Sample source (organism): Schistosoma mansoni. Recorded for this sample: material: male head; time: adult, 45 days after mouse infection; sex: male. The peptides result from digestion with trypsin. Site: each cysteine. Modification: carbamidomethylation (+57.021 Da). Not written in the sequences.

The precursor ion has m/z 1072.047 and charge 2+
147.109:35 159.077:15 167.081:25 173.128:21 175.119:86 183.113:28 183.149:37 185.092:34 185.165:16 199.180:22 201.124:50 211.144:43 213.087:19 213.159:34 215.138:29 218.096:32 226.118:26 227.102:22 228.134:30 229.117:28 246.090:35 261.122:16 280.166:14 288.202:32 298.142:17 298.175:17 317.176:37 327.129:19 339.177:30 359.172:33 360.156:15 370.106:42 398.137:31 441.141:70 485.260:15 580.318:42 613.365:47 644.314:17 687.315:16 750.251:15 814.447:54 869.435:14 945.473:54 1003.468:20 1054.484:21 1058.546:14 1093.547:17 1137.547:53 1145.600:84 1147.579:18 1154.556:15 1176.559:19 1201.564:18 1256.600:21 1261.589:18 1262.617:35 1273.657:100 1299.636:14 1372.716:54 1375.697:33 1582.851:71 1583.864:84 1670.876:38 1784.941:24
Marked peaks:
m/z 175.119: y1
m/z 288.202: y2
m/z 613.365: y5
m/z 814.447: y7
m/z 945.473: y8
m/z 1058.546: y9
m/z 1145.600: y10
m/z 1273.657: y11
m/z 1372.716: y12
m/z 1582.851: y14
m/z 1784.941: y16
m/z 246.090: b2
m/z 359.172: b3
m/z 218.096: a2
m/z 280.166: int(SPL-H2O)
m/z 298.175: int(SPL)
m/z 360.156: int(MLD)
m/z 1583.864: y14 iso1
Rank 1: NMLDSPLVQSLMSNPEVIR
Confidence: 99%
Other candidates: none in contention
Modifications: none; Calculated mass: 2142.0813 Da; Cleavages seen: 12 of 18; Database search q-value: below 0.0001; Protein match: Ubiquilin 1,2, putative (G4M0X2); Protein positions: 138-156; Taxon: Schistosoma mansoni; Measured neutral mass: 2142.079 Da; Order not shown by the fragments: N1-M2, D4-S5, P6-L7, S13-N14, P15-V17